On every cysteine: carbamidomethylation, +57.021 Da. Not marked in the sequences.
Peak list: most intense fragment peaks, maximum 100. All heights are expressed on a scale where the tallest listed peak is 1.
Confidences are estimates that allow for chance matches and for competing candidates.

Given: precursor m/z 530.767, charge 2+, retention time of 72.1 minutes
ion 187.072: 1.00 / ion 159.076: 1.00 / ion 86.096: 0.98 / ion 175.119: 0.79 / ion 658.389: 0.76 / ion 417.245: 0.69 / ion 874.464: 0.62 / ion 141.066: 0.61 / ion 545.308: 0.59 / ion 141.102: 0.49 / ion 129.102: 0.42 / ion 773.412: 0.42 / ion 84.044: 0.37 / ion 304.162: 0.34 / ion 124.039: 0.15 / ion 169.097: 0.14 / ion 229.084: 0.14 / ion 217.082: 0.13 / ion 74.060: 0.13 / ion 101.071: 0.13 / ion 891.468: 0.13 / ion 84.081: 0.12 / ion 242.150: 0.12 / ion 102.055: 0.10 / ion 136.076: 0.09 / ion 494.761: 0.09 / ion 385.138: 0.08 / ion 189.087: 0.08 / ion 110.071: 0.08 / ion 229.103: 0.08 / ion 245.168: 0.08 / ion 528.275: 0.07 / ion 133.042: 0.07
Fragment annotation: 175.119 y1, 304.162 y2, 417.245 y3, 545.308 y4, 658.389 y5, 773.412 y6, 874.464 y7, 187.072 b2, 528.275 y4-NH3, 385.138 b4-H2O, 159.076 a2, 189.087 internal-TD-CO, 217.082 internal-TD, 242.150 internal-LQ, 74.060 T immonium, 84.044 E-H2O immonium, 86.096 L/I immonium, 101.071 Q immonium, 102.055 E immonium
First choice: GETDLQLER (prob. 0.99)
PTMs: none
Calculated monoisotopic mass: 1059.5197 Da
Bond coverage: 7 of 8
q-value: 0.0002
Observed mass: 1059.519 Da
Order not fixed by the main ion series: G1-E2

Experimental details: The sample was prepared from Caenorhabditis elegans. Experimental condition: material: whole animals, neuronal proteins labelled by TurboID; genotype: pkc-1(nj3) loss of function; pan-neuronal TurboID; time: young adult; extract: streptavidin-enriched proteins, total peptides. Digestion: trypsin. Spectra were acquired by HCD fragmentation; the instrument was Q Exactive HF.